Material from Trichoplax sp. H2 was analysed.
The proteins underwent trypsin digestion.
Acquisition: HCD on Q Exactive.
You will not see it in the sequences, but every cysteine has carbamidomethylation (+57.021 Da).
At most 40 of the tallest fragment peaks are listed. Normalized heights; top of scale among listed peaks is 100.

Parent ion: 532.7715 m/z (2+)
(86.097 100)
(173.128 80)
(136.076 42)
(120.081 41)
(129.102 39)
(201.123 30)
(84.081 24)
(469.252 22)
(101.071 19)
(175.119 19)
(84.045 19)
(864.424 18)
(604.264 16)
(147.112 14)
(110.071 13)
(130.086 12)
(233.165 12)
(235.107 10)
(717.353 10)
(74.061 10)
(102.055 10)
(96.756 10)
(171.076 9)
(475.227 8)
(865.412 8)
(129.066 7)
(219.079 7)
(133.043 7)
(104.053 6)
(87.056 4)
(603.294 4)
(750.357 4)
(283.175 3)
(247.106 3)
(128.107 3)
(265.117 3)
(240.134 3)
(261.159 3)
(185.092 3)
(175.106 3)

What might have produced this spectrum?
TVFLEENGR
Match probability: 99%

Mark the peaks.
Imm-L/I = 86.097; a2 = 173.128; Imm-F = 120.081; b2 = 201.123; y1 = 175.119; Imm-E-H2O = 84.045; y7 = 864.424; y5 = 604.264; int FL-CO = 233.165; y6 = 717.353; a1 = 74.061; Imm-E = 102.055; y4 = 475.227; Imm-N = 87.056; int FL = 261.159